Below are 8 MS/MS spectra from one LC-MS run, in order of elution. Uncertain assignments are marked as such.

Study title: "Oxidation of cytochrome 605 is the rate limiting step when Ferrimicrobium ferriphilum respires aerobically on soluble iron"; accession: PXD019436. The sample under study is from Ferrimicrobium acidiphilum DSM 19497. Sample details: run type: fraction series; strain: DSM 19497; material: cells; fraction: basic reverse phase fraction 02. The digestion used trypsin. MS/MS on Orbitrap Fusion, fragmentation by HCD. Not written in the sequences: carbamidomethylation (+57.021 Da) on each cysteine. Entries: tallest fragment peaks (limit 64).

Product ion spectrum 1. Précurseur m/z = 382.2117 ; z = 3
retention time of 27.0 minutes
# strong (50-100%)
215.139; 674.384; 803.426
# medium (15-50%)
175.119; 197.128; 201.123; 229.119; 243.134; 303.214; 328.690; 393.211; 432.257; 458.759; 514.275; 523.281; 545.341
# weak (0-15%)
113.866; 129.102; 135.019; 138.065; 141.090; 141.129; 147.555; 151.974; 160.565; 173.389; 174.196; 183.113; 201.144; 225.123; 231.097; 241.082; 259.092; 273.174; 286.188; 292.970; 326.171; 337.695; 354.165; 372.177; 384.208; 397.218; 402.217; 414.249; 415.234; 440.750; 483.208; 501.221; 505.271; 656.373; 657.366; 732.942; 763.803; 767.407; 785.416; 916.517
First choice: VEIQVSDNLK (85%) / other (15%)
Peaks accounted for:
129.102	y1-H2O
201.123	a2
229.119	b2
393.211	y7-H2O++
402.217	y7++
458.759	y8++
514.275	y9-H2O++
523.281	y9++
785.416	y7-H2O
803.426	y7
916.517	y8

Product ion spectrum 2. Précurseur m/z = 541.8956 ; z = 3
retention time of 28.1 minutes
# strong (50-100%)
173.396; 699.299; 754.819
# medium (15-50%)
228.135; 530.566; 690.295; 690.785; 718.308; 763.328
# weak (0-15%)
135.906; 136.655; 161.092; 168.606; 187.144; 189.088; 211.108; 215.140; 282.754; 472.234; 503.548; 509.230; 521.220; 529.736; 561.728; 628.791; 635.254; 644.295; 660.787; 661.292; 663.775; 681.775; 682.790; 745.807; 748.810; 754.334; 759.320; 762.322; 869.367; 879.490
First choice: TSDFDDALDAM[Oxidation]HNR (90%)
Peaks accounted for:
161.092	a2
189.088	b2
521.220	y9-NH3++
529.736	y9++
628.791	y11-CH4SO++
644.295	y5
660.787	y11++
661.292	y11++ isotope
718.308	y12++
759.320	y6

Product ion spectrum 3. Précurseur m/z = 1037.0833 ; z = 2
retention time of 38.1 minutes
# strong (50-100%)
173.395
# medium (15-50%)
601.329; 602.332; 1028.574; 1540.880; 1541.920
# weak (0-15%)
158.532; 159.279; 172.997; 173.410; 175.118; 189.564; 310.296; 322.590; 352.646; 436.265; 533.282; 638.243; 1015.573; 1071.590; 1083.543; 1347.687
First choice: NYVRPVTLQPQYNLLVR (60%) / other (40%)
Peaks accounted for:
175.118	y1
533.282	b4
1028.574	p-NH3++
1071.590	b9
1540.880	y13

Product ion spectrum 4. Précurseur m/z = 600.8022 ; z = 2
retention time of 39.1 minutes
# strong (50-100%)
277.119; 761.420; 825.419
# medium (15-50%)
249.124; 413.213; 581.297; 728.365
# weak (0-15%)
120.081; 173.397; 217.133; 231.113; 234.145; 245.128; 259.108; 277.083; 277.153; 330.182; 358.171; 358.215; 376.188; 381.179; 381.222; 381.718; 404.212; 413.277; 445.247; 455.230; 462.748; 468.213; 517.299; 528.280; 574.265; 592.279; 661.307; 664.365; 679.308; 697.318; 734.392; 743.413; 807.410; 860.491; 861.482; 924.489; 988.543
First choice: EFVPFLSM[Oxidation]SK (99%)
Peaks accounted for:
120.081	F immonium
217.133	internal-PF-CO
234.145	y2
245.128	internal-PF
249.124	a2
259.108	b2-H2O
277.119	b2
358.215	internal-PFL
376.188	b3
381.179	y3
404.212	y7-H2O++
413.213	y7++
445.247	internal-PFLS
455.230	b4-H2O
462.748	y8++
468.213	y4
517.299	y5-CH4SO
581.297	y5
592.279	internal-PFLSM[Oxidation]
664.365	y6-CH4SO
679.308	internal-PFLSM[Oxidation]S
728.365	y6
761.420	y7-CH4SO
807.410	y7-H2O
825.419	y7
860.491	y8-CH4SO
924.489	y8

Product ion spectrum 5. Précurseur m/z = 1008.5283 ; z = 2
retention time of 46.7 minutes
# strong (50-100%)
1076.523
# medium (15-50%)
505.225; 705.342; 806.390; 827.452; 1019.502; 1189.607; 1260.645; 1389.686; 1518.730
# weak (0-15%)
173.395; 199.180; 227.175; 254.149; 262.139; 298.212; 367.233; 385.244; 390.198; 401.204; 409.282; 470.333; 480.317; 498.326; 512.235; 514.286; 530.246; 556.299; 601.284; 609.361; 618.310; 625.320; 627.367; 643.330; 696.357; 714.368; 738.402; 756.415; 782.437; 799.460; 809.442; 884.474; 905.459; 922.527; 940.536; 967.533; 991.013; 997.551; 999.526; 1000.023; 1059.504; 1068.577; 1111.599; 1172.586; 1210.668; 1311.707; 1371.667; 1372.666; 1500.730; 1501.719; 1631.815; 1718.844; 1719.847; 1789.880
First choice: LIASLEEALGNVTSLDQDK (99%)
Peaks accounted for:
199.180	a2
227.175	b2
262.139	y2
298.212	b3
367.233	b4-H2O
385.244	b4
390.198	y3
401.204	internal-ASLE
470.333	a5
480.317	b5-H2O
498.326	b5
505.225	y4
530.246	y10-NH3++
601.284	y5-NH3
609.361	b6-H2O
618.310	y5
627.367	b6
705.342	y6
738.402	b7-H2O
756.415	b7
799.460	a8
806.390	y7
809.442	b8-H2O
827.452	b8
905.459	y8
922.527	b9-H2O
940.536	b9
997.551	b10
999.526	p-H2O++
1000.023	p-NH3++
1019.502	y9
1059.504	y10-NH3
1076.523	y10
1111.599	b11
1172.586	y11-NH3
1189.607	y11
1210.668	b12
1260.645	y12
1311.707	b13
1371.667	y13-H2O
1372.666	y13-NH3
1389.686	y13
1500.730	y14-H2O
1518.730	y14
1631.815	y15
1718.844	y16
1719.847	y16 isotope
1789.880	y17

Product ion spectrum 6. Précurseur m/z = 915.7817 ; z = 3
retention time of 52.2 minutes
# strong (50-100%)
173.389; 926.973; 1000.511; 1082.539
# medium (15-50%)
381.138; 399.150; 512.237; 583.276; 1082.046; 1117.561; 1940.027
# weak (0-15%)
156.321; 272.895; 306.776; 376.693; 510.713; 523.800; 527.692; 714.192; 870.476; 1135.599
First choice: [Gln->pyro-Glu]-QASELAYFPLWSYAHQPAVELADR (90%)
Peaks accounted for:
381.138	b4-H2O
399.150	b4
512.237	b5
583.276	b6
870.476	y8
926.973	y16++
1000.511	y17++
1082.046	y18++
1117.561	y19++
1135.599	y10

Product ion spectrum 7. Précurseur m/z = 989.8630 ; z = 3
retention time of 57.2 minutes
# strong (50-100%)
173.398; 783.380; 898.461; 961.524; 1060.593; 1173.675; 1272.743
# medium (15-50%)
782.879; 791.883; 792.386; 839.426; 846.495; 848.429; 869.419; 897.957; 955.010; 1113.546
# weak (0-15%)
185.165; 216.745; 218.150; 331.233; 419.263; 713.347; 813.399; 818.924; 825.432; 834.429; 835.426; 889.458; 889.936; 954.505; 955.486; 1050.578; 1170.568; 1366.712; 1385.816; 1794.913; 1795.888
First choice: ASPLYHAEPFGPVDTLVIVDTTAELLAK (90%)
Peaks accounted for:
218.150	y2
331.233	y3
782.879	b15-H2O++
791.883	b15++
792.386	b15++ isotope
839.426	b16-H2O++
846.495	y8
848.429	b16++
869.419	b8
897.957	b17++
898.461	b17++ isotope
954.505	b18++
955.010	b18++ isotope
961.524	y9
1060.593	y10
1113.546	b10
1170.568	b11
1173.675	y11
1272.743	y12
1366.712	b26-H2O++
1385.816	y13
1794.913	b17

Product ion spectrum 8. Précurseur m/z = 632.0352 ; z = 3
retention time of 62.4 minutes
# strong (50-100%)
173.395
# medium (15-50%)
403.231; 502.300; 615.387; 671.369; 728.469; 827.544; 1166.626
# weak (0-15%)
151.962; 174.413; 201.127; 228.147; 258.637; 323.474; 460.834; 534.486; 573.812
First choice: SLEDLIAPEVVLLVLDR (90%)
Peaks accounted for:
201.127	b2
403.231	y3
502.300	y4
615.387	y5
671.369	b6
728.469	y6
827.544	y7
1166.626	b11